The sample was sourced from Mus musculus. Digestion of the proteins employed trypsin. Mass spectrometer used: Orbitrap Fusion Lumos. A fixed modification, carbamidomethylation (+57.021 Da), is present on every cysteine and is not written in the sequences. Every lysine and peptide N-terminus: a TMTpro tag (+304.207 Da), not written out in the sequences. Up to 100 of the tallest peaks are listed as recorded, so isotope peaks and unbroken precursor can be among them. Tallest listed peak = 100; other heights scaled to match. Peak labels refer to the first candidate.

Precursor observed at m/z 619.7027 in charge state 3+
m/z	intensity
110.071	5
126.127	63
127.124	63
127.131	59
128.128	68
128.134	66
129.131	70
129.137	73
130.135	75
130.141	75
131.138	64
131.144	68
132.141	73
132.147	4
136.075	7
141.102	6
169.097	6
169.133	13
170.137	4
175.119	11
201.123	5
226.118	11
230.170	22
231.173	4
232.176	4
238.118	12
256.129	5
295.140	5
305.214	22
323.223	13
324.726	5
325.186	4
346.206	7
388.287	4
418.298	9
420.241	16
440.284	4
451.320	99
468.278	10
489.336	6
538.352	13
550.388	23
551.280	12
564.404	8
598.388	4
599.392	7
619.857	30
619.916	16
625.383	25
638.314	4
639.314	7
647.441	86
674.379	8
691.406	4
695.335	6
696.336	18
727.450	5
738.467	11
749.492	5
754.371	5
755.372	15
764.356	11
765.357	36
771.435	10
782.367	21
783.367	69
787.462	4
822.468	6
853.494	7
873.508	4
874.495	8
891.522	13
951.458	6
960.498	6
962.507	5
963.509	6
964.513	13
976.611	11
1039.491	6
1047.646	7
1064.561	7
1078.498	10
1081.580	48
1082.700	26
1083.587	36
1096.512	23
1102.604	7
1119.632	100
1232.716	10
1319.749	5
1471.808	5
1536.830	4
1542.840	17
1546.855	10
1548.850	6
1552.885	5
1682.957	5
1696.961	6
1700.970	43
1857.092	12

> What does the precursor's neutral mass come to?
Multiplying (m/z − 1.00728) by 3 gives a neutral mass of 1856.086 Da.

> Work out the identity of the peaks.
y_1 +K = 451.320, y_2 +S = 538.352, y_3 +S = 625.383, y_4 +I = 738.467, y_5 +D = 853.494, b_3 +RTE = 691.406, b_3 2+ = 346.206, b_5 +IS = 891.522, b_7 +ID = 1119.632, b_8 +I = 1232.716, b_9 +S = 1319.749, b_3-NH3 = 674.379, b_4-NH3 = 787.462, b_5-H2O = 873.508, b_5-NH3 = 874.495, b_7-NH3 = 1102.604, precursor = 1857.092, cleaved tag = 305.214, reporter = 126.127, reporter = 127.124, reporter = 127.131, reporter = 128.128, reporter = 128.134, reporter = 129.131, reporter = 129.137, reporter = 130.135, reporter = 130.141, reporter = 131.138, reporter = 131.144, reporter = 132.141, reporter = 132.147

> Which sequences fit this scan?
1) RTEISIDISSK - almost certain, 99%